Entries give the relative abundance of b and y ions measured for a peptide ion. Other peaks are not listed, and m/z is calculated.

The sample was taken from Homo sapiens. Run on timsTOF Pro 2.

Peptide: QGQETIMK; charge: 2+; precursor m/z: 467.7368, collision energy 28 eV
278.1533	999	y_2
391.2374	586	y_3
492.2850	317	y_4
621.3276	567	y_5
657.3203	346	b_6
749.3862	586	y_6
788.3607	643	b_7
806.4077	509	y_7

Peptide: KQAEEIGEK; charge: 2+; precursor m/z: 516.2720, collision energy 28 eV
257.1608	500	b_2
333.1768	211	y_3
446.2609	596	y_4
575.3035	279	y_5
586.2831	980	b_5
699.3672	586	b_6
704.3461	240	y_6
756.3887	384	b_7
775.3832	951	y_7
885.4312	480	b_8
903.4418	999	y_8

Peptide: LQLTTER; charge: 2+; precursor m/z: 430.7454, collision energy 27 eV
242.1499	57	b_2
304.1616	38	y_2
355.2340	36	b_3
405.2092	138	y_3
506.2569	239	y_4
619.3409	999	y_5
686.3719	35	b_6
747.3995	217	y_6

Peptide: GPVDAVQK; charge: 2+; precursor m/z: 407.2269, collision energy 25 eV
254.1499	86	b_3
275.1714	49	y_2
369.1768	40	b_4
374.2398	33	y_3
445.2769	56	y_4
539.2824	44	b_6
560.3038	500	y_5
659.3723	999	y_6
667.3409	36	b_7
756.4250	31	y_7

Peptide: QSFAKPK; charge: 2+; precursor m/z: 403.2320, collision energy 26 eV
244.1656	999	y_2
372.2605	459	y_3
434.2034	162	b_4
443.2976	472	y_4
590.3661	648	y_5
659.3511	216	b_6
677.3981	486	y_6

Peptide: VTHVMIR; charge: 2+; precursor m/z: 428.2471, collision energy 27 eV
338.1823	180	b_3
419.2435	549	y_3
437.2507	178	b_4
518.3119	999	y_4
568.2912	21	b_5
655.3708	818	y_5
681.3752	108	b_6
756.4185	246	y_6

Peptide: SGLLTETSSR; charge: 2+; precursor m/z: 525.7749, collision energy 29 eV
258.1448	133	b_3
349.1830	102	y_3
371.2289	86	b_4
450.2307	80	y_4
472.2766	41	b_5
579.2733	326	y_5
601.3192	80	b_6
680.3210	999	y_6
702.3668	61	b_7
793.4050	214	y_7
906.4891	73	y_8
963.5106	90	y_9

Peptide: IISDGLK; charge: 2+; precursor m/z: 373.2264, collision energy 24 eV
260.1969	164	y_2
317.2183	161	y_3
432.2453	306	y_4
486.2558	190	b_5
519.2773	999	y_5
599.3399	151	b_6
632.3614	635	y_6

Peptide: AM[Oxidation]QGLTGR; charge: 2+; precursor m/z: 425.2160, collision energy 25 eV
333.1881	535	y_3
404.1598	264	b_4
446.2722	303	y_4
503.2936	470	y_5
631.3522	999	y_6
778.3876	367	y_7

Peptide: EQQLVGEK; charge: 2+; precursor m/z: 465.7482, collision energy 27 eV
258.1085	216	b_2
276.1554	142	y_2
333.1768	668	y_3
386.1670	63	b_3
432.2453	999	y_4
499.2511	284	b_4
545.3293	776	y_5
598.3195	137	b_5
655.3409	60	b_6
673.3879	799	y_6
784.3835	205	b_7
801.4465	166	y_7

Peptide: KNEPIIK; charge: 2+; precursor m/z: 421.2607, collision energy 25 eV
243.1452	303	b_2
260.1969	375	y_2
372.1878	299	b_3
469.2405	290	b_4
470.3337	678	y_4
582.3246	914	b_5
599.3763	227	y_5
695.4086	535	b_6
713.4192	999	y_6

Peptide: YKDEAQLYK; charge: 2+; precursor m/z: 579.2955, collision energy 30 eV
292.1656	512	b_2
310.1761	380	y_2
407.1925	405	b_3
423.2602	553	y_3
536.2351	314	b_4
551.3188	660	y_4
607.2722	462	b_5
622.3559	545	y_5
735.3308	826	b_6
751.3985	644	y_6
848.4149	726	b_7
866.4254	999	y_7
994.5204	578	y_8
1011.4782	107	b_8

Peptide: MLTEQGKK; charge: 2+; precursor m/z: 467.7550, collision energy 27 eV
245.1318	135	b_2
332.2292	89	y_3
460.2878	165	y_4
475.2221	139	b_4
589.3304	73	y_5
603.2807	33	b_5
690.3781	999	y_6
788.3971	148	b_7
803.4622	475	y_7